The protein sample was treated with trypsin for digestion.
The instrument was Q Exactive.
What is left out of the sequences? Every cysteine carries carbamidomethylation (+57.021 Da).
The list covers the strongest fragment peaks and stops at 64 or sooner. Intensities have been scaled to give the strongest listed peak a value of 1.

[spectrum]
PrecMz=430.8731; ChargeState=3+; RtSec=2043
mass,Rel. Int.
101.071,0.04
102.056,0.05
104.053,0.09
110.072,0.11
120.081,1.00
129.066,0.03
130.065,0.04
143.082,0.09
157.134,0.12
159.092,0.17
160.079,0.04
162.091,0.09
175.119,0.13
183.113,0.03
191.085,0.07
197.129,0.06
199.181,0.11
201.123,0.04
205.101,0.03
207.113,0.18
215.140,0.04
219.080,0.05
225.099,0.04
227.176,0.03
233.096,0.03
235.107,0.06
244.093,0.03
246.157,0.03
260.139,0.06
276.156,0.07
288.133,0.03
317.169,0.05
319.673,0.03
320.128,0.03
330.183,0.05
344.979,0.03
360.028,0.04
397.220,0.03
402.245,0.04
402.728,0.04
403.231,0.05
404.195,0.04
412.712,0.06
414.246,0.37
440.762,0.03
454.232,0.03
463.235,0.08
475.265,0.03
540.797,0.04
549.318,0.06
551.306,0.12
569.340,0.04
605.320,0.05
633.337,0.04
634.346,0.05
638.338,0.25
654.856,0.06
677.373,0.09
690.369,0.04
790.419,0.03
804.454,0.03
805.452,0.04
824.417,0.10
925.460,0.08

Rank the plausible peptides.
{"FSMTWSHPAAR": "firm, 99%"}

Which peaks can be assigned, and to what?
120.081 → imm F
414.246 → y4
638.338 → y6
207.113 → a2
159.092 → imm W
175.119 → y1
551.306 → y5
110.072 → imm H
824.417 → y7
104.053 → imm M
143.082 → AA internal
925.460 → y8
463.235 → y8 2+
191.085 → SM-CO internal
276.156 → y5 2+
412.712 → y7 2+
235.107 → b2
260.139 → TW-CO internal
219.080 → SM internal
225.099 → SH internal
404.195 → y7-NH3 2+
288.133 → TW internal
454.232 → y8-H2O 2+
246.157 → y2
319.673 → y6 2+
320.128 → SMT internal
233.096 → MT internal
397.220 → y4-NH3
205.101 → MT-CO internal

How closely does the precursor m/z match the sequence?
Calculation gives m/z 430.8731, hence an error of 0.0 ppm.